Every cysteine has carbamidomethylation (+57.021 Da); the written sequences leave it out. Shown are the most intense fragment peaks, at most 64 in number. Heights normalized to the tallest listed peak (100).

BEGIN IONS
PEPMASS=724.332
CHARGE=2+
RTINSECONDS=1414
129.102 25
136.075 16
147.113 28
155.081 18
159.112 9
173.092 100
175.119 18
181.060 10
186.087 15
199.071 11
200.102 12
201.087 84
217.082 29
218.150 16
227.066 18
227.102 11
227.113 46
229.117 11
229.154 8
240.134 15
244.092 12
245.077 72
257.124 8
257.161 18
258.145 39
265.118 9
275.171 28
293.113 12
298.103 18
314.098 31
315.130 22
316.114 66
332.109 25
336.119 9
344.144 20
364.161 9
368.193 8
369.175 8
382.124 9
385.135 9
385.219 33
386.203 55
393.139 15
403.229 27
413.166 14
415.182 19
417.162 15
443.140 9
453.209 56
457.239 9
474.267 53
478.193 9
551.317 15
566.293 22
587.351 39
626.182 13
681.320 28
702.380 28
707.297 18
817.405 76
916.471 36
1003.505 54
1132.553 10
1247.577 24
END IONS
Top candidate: AEDESVDDLAQQK, almost certain, 99%
Molecular formula: C58H94N16O27; Bond coverage: 11 of 12; Protein match: U4/U6.U5 tri-snRNP-associated protein 1 (SART1, O43290); Protein's organism: Homo sapiens; Precursor neutral mass: 1446.649 Da; Order taken from the database: A1-E2
Ion assignments:
129.102: y1-H2O
147.113: y1
173.092: a2
199.071: int(ES-H2O)
200.102: int(AQ)
201.087: b2
217.082: int(ES)
227.066: int(ED-H2O)
229.117: int(DL)
245.077: int(ED)
257.124: int(QQ)
257.161: y2-H2O
258.145: y2-NH3
275.171: y2
298.103: b3-H2O
314.098: int(DES-H2O)
316.114: b3
332.109: int(DES)
344.144: int(DDL)
385.219: y3-H2O
386.203: y3-NH3
403.229: y3
415.182: int(DDLA)
417.162: int(SVDD)
457.239: y4-NH3
474.267: y4
587.351: y5
702.380: y6
817.405: y7
916.471: y8
1003.505: y9
1132.553: y10
1247.577: y11

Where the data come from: The analysed material came from Homo sapiens. Sample conditions: clinical group: histologically normal; time: adult; material: monocytes; extract: basic reversed-phase peptide fractionation; method: basic reversed-phase fractionation, LTQ Orbitrap Elite; fraction: 04. The peptide ions were fragmented by HCD.